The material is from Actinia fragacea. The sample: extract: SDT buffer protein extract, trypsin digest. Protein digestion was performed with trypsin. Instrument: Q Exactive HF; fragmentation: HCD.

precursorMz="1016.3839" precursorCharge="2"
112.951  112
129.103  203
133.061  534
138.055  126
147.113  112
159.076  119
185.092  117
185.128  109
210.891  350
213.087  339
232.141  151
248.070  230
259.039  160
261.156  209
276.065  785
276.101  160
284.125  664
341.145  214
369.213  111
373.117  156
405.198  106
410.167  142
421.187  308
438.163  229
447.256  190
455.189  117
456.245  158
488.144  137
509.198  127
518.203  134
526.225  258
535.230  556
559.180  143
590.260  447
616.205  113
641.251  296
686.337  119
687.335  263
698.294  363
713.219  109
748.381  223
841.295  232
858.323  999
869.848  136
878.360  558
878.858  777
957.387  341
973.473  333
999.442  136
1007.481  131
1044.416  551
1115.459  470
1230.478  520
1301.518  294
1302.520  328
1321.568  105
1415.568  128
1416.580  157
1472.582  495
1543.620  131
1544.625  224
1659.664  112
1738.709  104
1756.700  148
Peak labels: y1 at 147.113; y2 at 261.156; y3 at 421.187; y4 at 535.230; y5 at 698.294; y6 at 858.323; y7 at 957.387; y8 at 1044.416; y9 at 1115.459; y10 at 1230.478; y11 at 1301.518; y12 at 1415.568; y13 at 1472.582; y14 at 1543.620; y16^2 at 878.360; b2 at 276.065; b3 at 373.117; b4 at 488.144; b5 at 559.180; b6 at 616.205; y1-H2O at 129.103; y4-NH3 at 518.203; y6-NH3 at 841.295; y16-NH3^2 at 869.848; b7-NH3 at 713.219; a2 at 248.070; internal AS at 159.076; internal PD-CO at 185.092; internal PD at 213.087; internal PDA at 284.125; internal PDAG at 341.145; internal PDAGN at 455.189; internal PDAGNA at 526.225; y16^2 iso1 at 878.858; y11 iso1 at 1302.520; y12 iso1 at 1416.580; y14 iso1 at 1544.625
Peptide matches:
1. DC[Carbamidomethyl]PDAGNADASVC[Carbamidomethyl]YNC[Carbamidomethyl]NK selected as M+1 [probable, 90%]
Modifications: carbamidomethylation on C2, carbamidomethylation on C13 and carbamidomethylation on C16
Matched intensity: 69%
Cleavages seen: 16 of 17
Protein: Cellular nucleic acid-binding protein-like (LOC116305876, A0A6P8IX35)
Measured neutral mass: 2030.753 Da (M+1 peak)
Order not fixed by the main ion series: D1-C2